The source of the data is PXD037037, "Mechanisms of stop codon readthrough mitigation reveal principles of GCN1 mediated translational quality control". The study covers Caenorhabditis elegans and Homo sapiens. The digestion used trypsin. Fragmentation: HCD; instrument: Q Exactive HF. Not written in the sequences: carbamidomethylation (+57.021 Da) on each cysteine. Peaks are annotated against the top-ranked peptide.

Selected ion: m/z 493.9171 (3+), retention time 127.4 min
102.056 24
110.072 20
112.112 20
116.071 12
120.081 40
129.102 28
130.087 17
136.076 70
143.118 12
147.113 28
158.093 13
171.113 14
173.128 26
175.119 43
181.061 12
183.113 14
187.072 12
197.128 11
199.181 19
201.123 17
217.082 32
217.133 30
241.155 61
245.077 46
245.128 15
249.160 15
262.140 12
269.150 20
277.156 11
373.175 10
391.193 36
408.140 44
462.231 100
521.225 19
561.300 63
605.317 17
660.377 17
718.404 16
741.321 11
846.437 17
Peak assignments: y1 +R 175.119, y3 +SE 391.193, y4 +A 462.231, y5 +V 561.300, y8 +GEV 846.437, b2 +DE 245.077, b3 +Y 408.140, b4 +L 521.225, y1-NH3 158.093, a2 217.082, internal IG-CO 143.118, internal IG 171.113, internal GE 187.072, internal YL-CO 249.160, internal YL 277.156, Imm-E 102.056, Imm-Y 136.076
Top hit: DEYLIGEVVASER (near certain, 99%)
Modifications: none | Monoisotopic mass: 1478.7253 Da | Error: +2.8 ppm | Bonds covered: 8 of 12 | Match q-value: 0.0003 | Source protein: Cytochrome b5 (cytb-5.1, Q93315) | Protein positions: 72-84 | Taxon: Caenorhabditis elegans | Neutral mass: 1478.729 Da | Residues whose order the peaks leave open: D1-E2, G6-V8, S11-E12